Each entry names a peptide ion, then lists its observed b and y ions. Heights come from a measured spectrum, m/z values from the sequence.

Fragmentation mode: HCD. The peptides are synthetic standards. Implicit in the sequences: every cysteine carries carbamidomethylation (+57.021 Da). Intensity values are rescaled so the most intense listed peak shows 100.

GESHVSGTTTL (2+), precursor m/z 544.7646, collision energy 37
132.102	71	y1
187.071	15	b2
233.150	90	y2
274.103	2	b3
334.197	2	y3
378.170	2	b8++
411.162	74	b4
510.231	100	b5
597.263	34	b6
654.284	29	b7
755.332	31	b8
856.380	15	b9
957.427	4	b10

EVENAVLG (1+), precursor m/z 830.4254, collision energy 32
189.123	3	y2
229.118	22	b2
358.161	12	b3
472.204	14	b4
543.241	100	b5
642.309	13	b6
755.393	1	b7

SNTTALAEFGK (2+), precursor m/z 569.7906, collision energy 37
147.113	17	y1
202.082	80	b2
204.134	50	y2
303.130	16	b3
332.687	1	y6++
351.203	100	y3
480.245	34	y4
551.282	69	y5
588.299	2	b6
664.366	55	y6
735.404	61	y7
836.451	34	y8
937.499	21	y9

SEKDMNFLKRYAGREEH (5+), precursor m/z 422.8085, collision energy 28
156.077	50	y1
217.082	14	b2
230.606	2	b4++
285.119	4	y2
339.834	4	y8+++
345.177	3	b3
349.664	2	y6++
353.147	2	b6++
365.183	3	b9+++
382.532	27	y9+++
414.162	2	y3
420.227	81	y10+++
431.196	3	y7++
460.204	31	b4
469.249	100	y11+++
507.264	33	y12+++
509.247	8	y8++
550.944	15	y13+++
566.291	2	b14+++
573.294	27	y9++
589.286	38	y14+++
591.244	11	b5
627.284	5	y5
629.836	28	y10++
698.322	2	y6
703.370	19	y11++
705.287	6	b6
760.392	13	y12++
861.385	2	y7

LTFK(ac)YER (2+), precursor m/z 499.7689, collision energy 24
175.119	6	y1
215.139	35	b2
304.162	5	y2
319.169	2	y4++
392.703	67	y5++
443.227	24	y6++
467.225	29	y3
532.313	4	b4
637.330	32	y4
784.399	100	y5
885.446	37	y6

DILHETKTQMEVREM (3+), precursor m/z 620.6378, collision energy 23
229.118	25	b2
479.261	25	b4
533.780	12	b9++
534.270	25	y4
599.300	12	b10++
626.805	25	y10++
663.313	12	y5
691.326	50	y11++
759.856	100	y12++
794.354	25	y6
816.398	38	y13++

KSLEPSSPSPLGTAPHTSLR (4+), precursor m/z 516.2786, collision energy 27
175.119	2	y1
307.174	1	y5++
321.676	1	b6++
355.701	9	y6++
375.235	2	y3
383.884	76	y11+++
391.219	3	y7++
412.895	1	y12+++
413.719	2	b8++
441.743	3	y8++
445.246	29	y13+++
457.235	5	b9++
458.261	15	b4
470.254	35	y9++
474.256	4	y14+++
476.283	6	y4
503.267	4	y15+++
505.761	3	b10++
526.796	21	y10++
529.611	4	b16+++
535.618	3	y16+++
555.314	1	b5
575.322	100	y11++
613.342	3	y5
618.838	16	y12++
642.346	9	b6
667.365	15	y13++
710.394	22	y6
710.881	2	y14++
729.378	45	b7
781.432	5	y7
793.912	1	b16++
882.479	3	y8
913.463	17	b9
939.501	11	y9
1052.585	2	y10

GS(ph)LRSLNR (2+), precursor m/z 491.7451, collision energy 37
175.119	100	y1
289.162	15	y2
323.193	7	y5++
379.735	34	y6++
402.246	13	y3
489.278	98	y4

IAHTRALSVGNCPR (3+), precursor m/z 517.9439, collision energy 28
185.128	13	b2
272.172	4	y2
290.172	4	b5++
322.187	11	b3
325.690	11	b6++
351.671	4	y6++
382.232	15	b7++
425.748	22	b8++
432.202	4	y3
475.283	7	b9++
503.793	4	b10++
546.245	9	y4
565.298	4	y10++
603.267	50	y5
615.822	59	y11++
650.373	4	b6
684.352	100	y12++
702.335	11	y6
719.870	54	y13++
763.457	4	b7
789.367	20	y7
850.489	7	b8

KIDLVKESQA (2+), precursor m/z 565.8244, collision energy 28
218.114	18	y2
242.186	42	b2
305.146	18	y3
357.213	45	b3
434.188	8	y4
457.271	8	b8++
470.297	24	b4
521.301	37	b9++
562.283	71	y5
569.366	79	b5
661.352	34	y6
697.461	11	b6
774.436	24	y7
826.503	11	b7
889.463	100	y8
913.535	13	b8
1002.547	45	y9

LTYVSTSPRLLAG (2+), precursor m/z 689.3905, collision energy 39
147.076	3	y2
215.139	24	b2
378.202	5	b3
529.346	2	y5
626.398	27	y6
713.430	21	y7
814.478	24	y8
901.510	100	y9
1000.579	35	y10
1163.642	19	y11
1264.690	4	y12

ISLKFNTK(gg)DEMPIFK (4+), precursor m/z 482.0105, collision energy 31
147.113	17	y1
201.123	25	b2
252.663	33	y4++
294.181	54	y2
295.189	9	b5++
318.183	1	y5++
407.265	12	y3
442.302	1	b4
504.318	100	y4
537.945	2	y12+++
561.287	7	y8++
575.640	1	y13+++
581.317	2	b9++
589.371	4	b5
604.650	10	y14+++
611.810	4	y9++
635.359	14	y5
668.832	1	y10++
703.414	3	b6
742.366	5	y11++
764.401	10	y6
804.461	2	b7
806.414	21	y12++
879.428	30	y7
1121.566	1	y8

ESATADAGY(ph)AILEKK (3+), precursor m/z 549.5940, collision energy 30
147.113	18	y1
217.082	4	b2
275.208	15	y2
288.119	9	b3
404.250	13	y3
472.746	5	y7++
501.257	29	y8++
517.334	31	y4
536.776	49	y9++
594.289	87	y10++
629.808	100	y11++
630.419	11	y5
680.331	39	y12++
701.456	21	y6
715.850	10	y13++
759.366	3	y14++
944.485	5	y7
1001.507	27	y8
1072.544	16	y9
1187.571	10	y10

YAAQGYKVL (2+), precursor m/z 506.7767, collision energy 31
132.102	22	y1
231.170	9	y2
235.108	100	b2
306.145	15	b3
354.208	7	y6++
359.265	25	y3
579.350	34	y5
654.288	8	b6
707.409	12	y6
778.446	52	y7
881.452	10	b8